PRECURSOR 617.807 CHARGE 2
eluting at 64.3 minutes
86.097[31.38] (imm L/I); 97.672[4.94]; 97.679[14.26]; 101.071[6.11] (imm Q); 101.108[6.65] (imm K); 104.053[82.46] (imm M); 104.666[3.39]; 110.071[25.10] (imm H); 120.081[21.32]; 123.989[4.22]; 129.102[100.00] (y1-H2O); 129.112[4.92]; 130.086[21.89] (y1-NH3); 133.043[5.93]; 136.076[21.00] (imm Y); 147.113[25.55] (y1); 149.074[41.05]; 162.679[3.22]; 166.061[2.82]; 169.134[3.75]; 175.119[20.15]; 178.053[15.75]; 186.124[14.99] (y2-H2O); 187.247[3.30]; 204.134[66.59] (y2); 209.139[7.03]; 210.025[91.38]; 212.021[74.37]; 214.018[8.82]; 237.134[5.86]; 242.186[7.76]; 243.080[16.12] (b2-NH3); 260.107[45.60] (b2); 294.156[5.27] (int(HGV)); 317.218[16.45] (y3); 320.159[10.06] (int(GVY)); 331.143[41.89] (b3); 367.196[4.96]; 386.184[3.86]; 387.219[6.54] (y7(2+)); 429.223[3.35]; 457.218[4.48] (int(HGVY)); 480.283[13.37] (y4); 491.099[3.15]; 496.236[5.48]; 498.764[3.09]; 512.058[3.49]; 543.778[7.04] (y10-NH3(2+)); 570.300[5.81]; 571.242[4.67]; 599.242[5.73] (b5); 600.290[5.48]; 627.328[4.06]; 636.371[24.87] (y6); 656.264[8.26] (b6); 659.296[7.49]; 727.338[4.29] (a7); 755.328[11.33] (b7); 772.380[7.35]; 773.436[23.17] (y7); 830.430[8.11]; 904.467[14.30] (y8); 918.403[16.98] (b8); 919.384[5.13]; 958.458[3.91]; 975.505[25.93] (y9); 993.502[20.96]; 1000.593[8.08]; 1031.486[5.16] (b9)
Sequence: MQAMHGVYLGK
Probability: 0.99
Modifications: none
Molecular formula: C54H87N15O14S2
Calculated mass: 1233.5998 Da
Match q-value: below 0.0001

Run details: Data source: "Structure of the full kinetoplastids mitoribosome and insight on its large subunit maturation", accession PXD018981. The study covers Leishmania tarentolae and Trypanosoma cruzi cruzi. Cryo-EM study of mitoribosomes purified from the kinetoplastid parasites Leishmania tarentolae and Trypanosoma cruzi. Proteomics of the purified mitoribosome samples identifies their protein composition. The two species are analysed separately, without a treatment comparison. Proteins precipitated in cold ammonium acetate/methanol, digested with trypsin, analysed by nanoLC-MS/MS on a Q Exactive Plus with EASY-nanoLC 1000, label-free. Protease used: trypsin. The fragments were produced by HCD.